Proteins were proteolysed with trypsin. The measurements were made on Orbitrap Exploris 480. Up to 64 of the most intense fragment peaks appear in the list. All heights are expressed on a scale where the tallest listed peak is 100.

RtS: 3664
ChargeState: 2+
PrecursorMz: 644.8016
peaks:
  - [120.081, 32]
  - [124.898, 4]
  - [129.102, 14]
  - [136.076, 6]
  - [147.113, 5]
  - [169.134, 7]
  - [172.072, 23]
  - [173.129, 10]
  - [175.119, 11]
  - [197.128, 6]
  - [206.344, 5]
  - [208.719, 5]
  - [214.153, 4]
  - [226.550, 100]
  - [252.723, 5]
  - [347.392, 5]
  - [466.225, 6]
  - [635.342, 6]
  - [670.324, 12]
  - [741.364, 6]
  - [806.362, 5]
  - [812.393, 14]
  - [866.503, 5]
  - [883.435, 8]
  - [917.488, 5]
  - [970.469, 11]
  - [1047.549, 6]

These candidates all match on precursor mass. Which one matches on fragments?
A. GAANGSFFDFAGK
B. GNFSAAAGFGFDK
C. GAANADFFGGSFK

B = GNFSAAAGFGFDK. Matched b and y ions per candidate: 1 for A, 8 for B and 1 for C.

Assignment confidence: secure
Identified fragments: imm F 120.08; b2 172.07; y8 812.39; y1-18 129.10; y6 670.32; y10 970.47; y9 883.44; y4 466.23; y7 741.36; y1 147.11; b9-17 806.36